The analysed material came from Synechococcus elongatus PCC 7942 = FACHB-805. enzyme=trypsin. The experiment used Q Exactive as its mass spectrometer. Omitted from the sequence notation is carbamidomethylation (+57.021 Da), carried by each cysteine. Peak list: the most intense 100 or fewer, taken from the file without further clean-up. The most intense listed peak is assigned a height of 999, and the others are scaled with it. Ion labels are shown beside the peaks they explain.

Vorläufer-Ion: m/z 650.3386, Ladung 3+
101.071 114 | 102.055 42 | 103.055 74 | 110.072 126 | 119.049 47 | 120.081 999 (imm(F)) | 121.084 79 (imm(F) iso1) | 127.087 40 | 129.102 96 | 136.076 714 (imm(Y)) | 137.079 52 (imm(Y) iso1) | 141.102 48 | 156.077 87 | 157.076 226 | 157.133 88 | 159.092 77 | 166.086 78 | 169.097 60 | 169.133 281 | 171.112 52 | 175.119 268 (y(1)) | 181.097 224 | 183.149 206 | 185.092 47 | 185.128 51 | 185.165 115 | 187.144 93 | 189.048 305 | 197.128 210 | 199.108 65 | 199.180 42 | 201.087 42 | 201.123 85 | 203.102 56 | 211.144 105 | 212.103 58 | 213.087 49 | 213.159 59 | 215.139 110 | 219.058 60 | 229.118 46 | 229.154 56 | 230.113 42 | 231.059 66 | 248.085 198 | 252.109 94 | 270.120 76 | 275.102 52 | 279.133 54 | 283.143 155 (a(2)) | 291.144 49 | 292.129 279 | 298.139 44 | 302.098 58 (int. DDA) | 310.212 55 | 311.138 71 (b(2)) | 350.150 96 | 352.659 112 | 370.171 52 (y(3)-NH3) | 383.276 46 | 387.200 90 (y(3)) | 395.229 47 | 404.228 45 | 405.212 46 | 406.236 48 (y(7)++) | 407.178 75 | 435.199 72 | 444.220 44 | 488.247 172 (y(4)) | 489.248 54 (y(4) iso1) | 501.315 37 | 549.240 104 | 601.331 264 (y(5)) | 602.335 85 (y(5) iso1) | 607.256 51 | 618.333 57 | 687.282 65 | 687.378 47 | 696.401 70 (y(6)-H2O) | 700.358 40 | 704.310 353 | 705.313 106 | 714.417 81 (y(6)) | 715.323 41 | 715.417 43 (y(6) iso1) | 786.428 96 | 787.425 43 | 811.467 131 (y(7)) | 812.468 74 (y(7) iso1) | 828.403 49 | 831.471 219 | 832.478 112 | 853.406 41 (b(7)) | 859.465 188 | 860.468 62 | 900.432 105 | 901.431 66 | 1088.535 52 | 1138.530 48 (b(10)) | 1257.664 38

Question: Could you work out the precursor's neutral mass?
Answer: 1947.994 Da [(m/z − 1.00728) × 3].

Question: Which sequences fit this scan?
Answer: FYLKDDALGDPLLTPDR
Reliability: high, 99%